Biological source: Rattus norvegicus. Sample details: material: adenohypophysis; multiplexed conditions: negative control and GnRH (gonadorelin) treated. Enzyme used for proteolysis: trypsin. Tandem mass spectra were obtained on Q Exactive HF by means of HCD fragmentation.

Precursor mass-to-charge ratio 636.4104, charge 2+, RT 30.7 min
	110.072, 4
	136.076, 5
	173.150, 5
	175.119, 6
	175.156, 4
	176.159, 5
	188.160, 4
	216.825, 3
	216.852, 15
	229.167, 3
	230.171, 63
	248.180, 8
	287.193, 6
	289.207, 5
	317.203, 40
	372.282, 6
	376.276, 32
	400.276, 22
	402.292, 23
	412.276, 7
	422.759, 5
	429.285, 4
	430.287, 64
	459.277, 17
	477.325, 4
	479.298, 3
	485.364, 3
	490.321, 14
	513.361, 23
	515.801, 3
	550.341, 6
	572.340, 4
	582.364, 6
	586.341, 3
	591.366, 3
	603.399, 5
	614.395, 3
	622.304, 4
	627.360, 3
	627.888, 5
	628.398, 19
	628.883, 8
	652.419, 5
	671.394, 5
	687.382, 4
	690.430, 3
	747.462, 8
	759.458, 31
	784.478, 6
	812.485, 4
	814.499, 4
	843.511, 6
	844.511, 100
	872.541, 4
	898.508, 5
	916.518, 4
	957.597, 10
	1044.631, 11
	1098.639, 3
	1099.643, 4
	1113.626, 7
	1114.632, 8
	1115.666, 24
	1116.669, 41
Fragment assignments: 376.276 = y1, 477.325 = y2, 591.366 = y3, 759.458 = y5, 872.541 = y6, 287.193 = b1, 400.276 = b2, 513.361 = b3, 372.282 = a2, 485.364 = a3, 230.171 = intact tag
Match: [TMT6plex]-GIIPANTK[TMT6plex] (confident, 99%)
Monoisotopic mass: 1270.8015 Da | Error: +3.8 ppm | Bond coverage: 6 of 7 | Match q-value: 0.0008 | Protein match: BBSome complex member BBS2 (Bbs2, Q99MH9) | Residues: 375-382 | Species: Rattus norvegicus | Order taken from the database: P4-A5